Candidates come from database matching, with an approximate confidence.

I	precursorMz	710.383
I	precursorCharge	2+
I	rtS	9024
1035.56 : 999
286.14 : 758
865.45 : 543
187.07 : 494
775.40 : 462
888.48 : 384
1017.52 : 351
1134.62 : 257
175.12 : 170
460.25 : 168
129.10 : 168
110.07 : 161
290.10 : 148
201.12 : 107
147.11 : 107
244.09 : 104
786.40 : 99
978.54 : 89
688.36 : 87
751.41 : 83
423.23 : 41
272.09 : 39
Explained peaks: 175.12: y1+ +R, 423.23: y3+ +FT, 751.41: y6+ +SQI, 865.45: y7+ +N, 978.54: y8+ +I, 1035.56: y9+ +G, 1134.62: y10+ +V, 187.07: b2+ +GE, 286.14: b3+ +V
Plausible peptides:
1. GEVVGINSQIFTR	near certain
Molecular formula: C62H102N18O20 | Calculated monoisotopic mass: 1418.7518 Da | Backbone bonds with an ion: 8 of 12 | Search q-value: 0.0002 | Source protein: Probable periplasmic serine endoprotease DegP-like (Pput_4291, A5W8F5) | Protein positions: 229-241 | Organism: Pseudomonas putida | Precursor neutral mass: 1418.751 Da | Order not shown by the fragments: G1-E2, S8-I10, F11-T12

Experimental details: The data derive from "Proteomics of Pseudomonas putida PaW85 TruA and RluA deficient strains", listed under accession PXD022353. Sample species: Pseudomonas putida KT2440. Recorded for this sample: strain: PaW85 (KT2440 isogenic); material: whole cells; genotype: truA deletion; medium: M9 glucose + casamino acids; time: mid-log phase. Proteolytic enzyme: trypsin. Instrument | LTQ Orbitrap XL.